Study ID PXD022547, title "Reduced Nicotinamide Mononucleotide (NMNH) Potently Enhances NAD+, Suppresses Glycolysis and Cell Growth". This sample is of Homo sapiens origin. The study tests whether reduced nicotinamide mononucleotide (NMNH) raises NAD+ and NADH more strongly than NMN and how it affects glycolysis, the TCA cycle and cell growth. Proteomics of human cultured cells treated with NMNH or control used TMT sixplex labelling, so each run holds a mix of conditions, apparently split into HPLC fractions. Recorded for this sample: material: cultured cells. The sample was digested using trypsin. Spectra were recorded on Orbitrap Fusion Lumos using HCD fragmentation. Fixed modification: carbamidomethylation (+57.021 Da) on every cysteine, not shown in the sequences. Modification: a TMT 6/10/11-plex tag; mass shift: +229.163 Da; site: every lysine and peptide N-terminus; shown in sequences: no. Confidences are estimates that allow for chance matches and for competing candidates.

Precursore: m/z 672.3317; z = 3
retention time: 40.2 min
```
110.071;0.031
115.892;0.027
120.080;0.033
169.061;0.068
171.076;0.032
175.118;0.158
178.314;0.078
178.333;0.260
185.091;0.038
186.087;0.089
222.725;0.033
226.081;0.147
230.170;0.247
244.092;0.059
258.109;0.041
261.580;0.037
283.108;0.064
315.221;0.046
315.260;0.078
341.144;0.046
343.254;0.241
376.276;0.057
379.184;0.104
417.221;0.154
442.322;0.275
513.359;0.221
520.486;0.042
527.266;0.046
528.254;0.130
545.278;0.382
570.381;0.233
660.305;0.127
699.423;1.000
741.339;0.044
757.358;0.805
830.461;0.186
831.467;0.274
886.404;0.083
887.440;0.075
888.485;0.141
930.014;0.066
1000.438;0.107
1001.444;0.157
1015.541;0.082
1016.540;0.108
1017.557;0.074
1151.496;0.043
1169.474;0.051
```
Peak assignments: 175.118 = y1 +R, 417.221 = y4 +GGQ, 545.278 = y5 +Q, 660.305 = y6 +D, 757.358 = y7 +P, 379.184 = y7 2+, 886.404 = y8 +E, 1000.438 = y9 +N, 343.254 = b1 +L, 442.322 = b2 +V, 513.359 = b3 +A, 570.381 = b4 +G, 699.423 = b5 +E, 830.461 = b6 +M, 1015.541 = b8 +GQ, 528.254 = y5-NH3, 315.260 = a1, 186.087 = GQ internal, 226.081 = NE-H2O internal, 244.092 = NE internal, 258.109 = AGE internal, 341.144 = NEP internal, 230.170 = whole tag
Candidates:
1. LVAGEMGQNEPDQGGQR: near certain
Modified residues: only the fixed ones | Theoretical neutral mass: 2013.9741 Da | Precursor mass error: -0.4 ppm | Explained intensity: 72% | Backbone bonds with an ion: 13 of 16 | Protein: 3-hydroxyacyl-CoA dehydrogenase type-2 (HSD17B10, Q99714) | Position in protein: 131-147 | Neutral mass: 2013.973 Da